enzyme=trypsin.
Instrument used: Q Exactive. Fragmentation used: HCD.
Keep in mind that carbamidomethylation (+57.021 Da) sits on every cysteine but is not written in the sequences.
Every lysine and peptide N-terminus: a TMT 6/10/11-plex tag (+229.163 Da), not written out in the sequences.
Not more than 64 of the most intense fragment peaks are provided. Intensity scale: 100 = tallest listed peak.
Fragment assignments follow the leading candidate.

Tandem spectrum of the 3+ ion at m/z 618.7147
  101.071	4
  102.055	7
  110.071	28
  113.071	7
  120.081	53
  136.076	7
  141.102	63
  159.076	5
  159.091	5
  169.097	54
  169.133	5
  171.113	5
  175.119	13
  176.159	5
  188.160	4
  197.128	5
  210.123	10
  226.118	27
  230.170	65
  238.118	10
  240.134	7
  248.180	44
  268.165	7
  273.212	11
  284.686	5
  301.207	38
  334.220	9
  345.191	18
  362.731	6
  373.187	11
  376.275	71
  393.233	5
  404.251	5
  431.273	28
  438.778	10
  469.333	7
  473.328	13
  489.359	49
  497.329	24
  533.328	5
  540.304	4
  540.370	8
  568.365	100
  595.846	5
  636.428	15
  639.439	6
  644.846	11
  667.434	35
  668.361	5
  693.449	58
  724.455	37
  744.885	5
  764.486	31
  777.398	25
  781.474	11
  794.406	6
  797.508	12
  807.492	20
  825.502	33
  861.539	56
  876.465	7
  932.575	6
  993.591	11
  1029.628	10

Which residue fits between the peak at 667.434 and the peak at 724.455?
The residue mass of glycine (G) is 57.021, which matches the gap of 57.021.

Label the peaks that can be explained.
376.275,y1 +K
489.359,y2 +L
636.428,y3 +F
693.449,y4 +G
764.486,y5 +A
861.539,y6 +P
431.273,y6++
932.575,y7 +A
1029.628,y8 +P
301.207,b1 +A
497.329,b3 +PV
568.365,b4 +A
667.434,b5 +V
724.455,b6 +G
825.502,b7 +T
993.591,b9 +PA
807.492,b7-H2O
273.212,a1
469.333,a3
540.370,a4
639.439,a5
797.508,a7
141.102,internal PA-CO
159.076,internal GT
169.097,internal PA
169.133,internal PV-CO
171.113,internal VA
197.128,internal PV
226.118,internal PAG
240.134,internal APA
268.165,internal PVA
373.187,internal PAGF
120.081,imm F
230.170,cleaved tag

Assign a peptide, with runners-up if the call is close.
APVAVGTPAPAGFLK (confidence 99%)

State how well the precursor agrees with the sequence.
By calculation the m/z is 618.7133, which means an error of +2.3 ppm.

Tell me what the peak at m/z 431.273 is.
What appears at m/z 431.273 is y6++, namely the last 6 residues (PAGFLK), charge 2+.

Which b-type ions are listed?
b1, b3, b4, b5, b6, b7 and b9.